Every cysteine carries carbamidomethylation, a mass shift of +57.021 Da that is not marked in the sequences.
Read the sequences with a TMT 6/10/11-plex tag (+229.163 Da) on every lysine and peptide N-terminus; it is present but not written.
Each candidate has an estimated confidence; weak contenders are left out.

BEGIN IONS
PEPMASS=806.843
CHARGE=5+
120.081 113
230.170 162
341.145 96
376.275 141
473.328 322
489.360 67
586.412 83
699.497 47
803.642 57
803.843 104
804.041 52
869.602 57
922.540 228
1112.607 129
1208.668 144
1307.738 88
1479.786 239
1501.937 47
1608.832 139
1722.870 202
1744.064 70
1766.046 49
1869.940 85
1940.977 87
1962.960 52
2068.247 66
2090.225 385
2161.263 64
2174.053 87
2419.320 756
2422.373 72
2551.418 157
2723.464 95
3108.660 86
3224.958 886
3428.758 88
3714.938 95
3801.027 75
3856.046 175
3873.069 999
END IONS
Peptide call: YGKDATNVGDEGGFAPNILENKEGLELLK, carrying a sodium ion in place of a proton (+21.982 Da) at an undetermined site
Confidence: weak, 40%
Other candidates: anything else [weak, 60%]
Precursor neutral mass: 4029.179 Da
Identified fragments:
  120.08 imm. F
  230.17 intact tag
  376.28 y1
  489.36 y2
  922.54 b4
  1208.67 b7
  1307.74 b8
  1479.79 b10
  1501.94 y9
  1608.83 b11
  1722.87 b13
  1766.05 y11
  1869.94 b14
  1940.98 b15
  2090.23 y14
  2161.26 y15
  2422.37 y18
  2551.42 y19
  2723.46 y21
  3108.66 y25
  3428.76 b26

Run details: The biological source of the sample is Homo sapiens. Proteins were subjected to digestion with trypsin. The mass spectrometer was Q Exactive HF-X. Charge deconvolution was applied to those fragments whose charge was readable.